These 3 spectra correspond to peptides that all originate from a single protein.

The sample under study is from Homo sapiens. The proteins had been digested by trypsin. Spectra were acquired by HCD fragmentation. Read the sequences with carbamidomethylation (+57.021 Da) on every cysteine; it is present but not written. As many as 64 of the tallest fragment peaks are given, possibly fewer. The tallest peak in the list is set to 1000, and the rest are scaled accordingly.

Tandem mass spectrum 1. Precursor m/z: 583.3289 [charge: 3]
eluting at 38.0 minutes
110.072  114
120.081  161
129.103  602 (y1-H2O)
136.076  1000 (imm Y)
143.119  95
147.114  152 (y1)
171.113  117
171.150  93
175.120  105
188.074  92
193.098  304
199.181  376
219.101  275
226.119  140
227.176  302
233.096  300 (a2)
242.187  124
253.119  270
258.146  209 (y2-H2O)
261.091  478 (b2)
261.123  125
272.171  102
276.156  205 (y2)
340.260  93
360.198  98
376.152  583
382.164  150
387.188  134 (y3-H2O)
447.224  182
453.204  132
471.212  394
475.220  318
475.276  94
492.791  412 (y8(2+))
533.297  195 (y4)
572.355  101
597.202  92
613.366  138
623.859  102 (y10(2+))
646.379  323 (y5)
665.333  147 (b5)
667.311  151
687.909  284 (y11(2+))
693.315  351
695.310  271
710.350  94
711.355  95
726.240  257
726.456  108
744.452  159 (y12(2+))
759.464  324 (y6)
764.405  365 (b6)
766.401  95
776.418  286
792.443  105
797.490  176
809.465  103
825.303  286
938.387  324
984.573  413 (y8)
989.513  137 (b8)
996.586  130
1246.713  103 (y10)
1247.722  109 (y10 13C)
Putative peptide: MEIKYVPQLLKEEK
P(correct): 99%

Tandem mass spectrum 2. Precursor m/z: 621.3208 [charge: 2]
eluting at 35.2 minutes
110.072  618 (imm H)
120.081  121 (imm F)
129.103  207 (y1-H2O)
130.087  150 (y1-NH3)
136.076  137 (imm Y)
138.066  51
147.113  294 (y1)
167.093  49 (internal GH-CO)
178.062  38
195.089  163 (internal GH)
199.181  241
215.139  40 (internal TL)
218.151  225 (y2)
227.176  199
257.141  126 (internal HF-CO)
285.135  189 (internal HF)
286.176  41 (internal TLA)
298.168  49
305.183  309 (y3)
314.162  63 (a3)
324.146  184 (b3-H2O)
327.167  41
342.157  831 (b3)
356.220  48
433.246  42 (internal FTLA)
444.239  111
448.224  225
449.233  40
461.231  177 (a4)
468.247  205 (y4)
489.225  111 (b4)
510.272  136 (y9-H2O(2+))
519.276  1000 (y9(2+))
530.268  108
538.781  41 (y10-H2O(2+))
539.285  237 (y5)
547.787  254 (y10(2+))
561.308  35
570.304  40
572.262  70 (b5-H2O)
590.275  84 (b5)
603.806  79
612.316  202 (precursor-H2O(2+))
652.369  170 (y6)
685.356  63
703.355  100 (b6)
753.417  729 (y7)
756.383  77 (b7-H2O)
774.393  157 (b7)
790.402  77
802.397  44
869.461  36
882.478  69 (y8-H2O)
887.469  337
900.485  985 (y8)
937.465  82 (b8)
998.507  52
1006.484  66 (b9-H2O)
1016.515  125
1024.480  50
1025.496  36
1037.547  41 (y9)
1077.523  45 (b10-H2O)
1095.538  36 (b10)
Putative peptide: FGHFTLAYSAK
P(correct): 99%
Probably co-isolated: ILEPTQIPGM[+15.9949]K [z=2] - 227.176 is b2; 356.220 is b3; 448.224 is y4; 561.308 is y5; 887.469 is y8; 1016.515 is y9

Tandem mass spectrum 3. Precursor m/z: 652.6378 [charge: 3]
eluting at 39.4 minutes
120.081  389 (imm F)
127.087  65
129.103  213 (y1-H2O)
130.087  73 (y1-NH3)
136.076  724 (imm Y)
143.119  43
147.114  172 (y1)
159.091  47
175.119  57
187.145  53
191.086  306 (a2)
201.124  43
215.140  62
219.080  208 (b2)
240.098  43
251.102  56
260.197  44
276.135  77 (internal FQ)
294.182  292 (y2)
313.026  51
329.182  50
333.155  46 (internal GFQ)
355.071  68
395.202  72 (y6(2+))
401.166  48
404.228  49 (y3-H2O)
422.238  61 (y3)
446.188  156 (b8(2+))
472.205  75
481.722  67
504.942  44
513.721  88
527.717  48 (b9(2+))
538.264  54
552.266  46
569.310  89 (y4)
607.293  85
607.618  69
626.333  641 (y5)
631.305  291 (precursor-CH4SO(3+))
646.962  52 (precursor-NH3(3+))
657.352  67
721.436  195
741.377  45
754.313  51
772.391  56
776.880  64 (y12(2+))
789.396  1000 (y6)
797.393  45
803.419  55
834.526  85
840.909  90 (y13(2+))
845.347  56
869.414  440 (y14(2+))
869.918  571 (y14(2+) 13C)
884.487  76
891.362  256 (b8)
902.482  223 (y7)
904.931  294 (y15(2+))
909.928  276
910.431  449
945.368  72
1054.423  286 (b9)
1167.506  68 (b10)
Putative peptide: M[+15.9949]AGQSREDYIYGFQFK
P(correct): 99%

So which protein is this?
Ecto-ADP-ribosyltransferase 3 (ART3, Q13508).

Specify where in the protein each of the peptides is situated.
MEIKYVPQLLKEEK (47-60), MAGQSREDYIYGFQFK (121-136), FGHFTLAYSAK (180-190).

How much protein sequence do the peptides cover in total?
The protein has 389 residues and they cover 41 of them (11%).